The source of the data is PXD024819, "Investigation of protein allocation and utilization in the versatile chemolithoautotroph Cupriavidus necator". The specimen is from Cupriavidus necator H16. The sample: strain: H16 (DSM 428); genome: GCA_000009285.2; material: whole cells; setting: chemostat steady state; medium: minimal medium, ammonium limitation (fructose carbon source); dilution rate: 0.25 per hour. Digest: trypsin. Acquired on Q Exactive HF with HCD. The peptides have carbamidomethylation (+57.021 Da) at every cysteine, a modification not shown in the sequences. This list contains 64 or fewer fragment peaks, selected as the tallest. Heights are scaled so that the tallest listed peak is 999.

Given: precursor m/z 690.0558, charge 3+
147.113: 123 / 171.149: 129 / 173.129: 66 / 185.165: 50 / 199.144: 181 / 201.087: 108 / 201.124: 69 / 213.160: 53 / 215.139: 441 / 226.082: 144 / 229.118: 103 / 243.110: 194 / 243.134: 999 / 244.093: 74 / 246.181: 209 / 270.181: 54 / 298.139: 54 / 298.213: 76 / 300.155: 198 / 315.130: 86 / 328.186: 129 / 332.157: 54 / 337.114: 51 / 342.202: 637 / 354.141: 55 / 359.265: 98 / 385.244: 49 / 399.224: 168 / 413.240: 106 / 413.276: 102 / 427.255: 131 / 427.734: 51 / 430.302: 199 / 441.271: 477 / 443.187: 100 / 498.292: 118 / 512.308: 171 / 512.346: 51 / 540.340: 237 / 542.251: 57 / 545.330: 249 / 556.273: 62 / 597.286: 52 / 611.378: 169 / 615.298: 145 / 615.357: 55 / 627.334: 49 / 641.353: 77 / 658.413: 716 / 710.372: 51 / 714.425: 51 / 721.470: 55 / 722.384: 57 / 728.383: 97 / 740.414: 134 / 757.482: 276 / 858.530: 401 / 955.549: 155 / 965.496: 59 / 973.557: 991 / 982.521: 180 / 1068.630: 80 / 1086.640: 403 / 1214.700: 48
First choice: IEVVVAENQLDTVLDAIVK, very strong
Modified residues: none | Calculated mass: 2067.1463 Da | Precursor error: -0.4 ppm | Intensity explained: 87% | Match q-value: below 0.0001 | From protein: Nitrogen regulatory protein PII (glnK, Q0KDM3) | Protein's organism: Cupriavidus necator | Order taken from the database: I1-E2
Peak labels: y1 at 147.113; y2 at 246.181; y3 at 359.265; y4 at 430.302; y5 at 545.330; y6 at 658.413; y7 at 757.482; y8 at 858.530; y9 at 973.557; y10 at 1086.640; y11 at 1214.700; b2 at 243.134; b3 at 342.202; b4 at 441.271; b5 at 540.340; b6 at 611.378; b7 at 740.414; b9 at 982.521; y4-17 at 413.276; y9-18 at 955.549; y10-18 at 1068.630; b9-17 at 965.496; a2 at 215.139; a5 at 512.346; internal-VV-28 at 171.149; internal-TV-28 at 173.129; internal-VL-28 at 185.165; internal-VV at 199.144; internal-AE at 201.087; internal-TV at 201.124; internal-VL at 213.160; internal-EN-18 at 226.082; internal-EV at 229.118; internal-NQ at 243.110; internal-EN at 244.093; internal-VVA at 270.181; internal-VVV at 298.213; internal-VAE at 300.155; internal-AEN at 315.130; internal-EVV at 328.186; internal-VVAE at 399.224; internal-LDAI at 413.240; internal-EVVV at 427.255; internal-AENQ at 443.187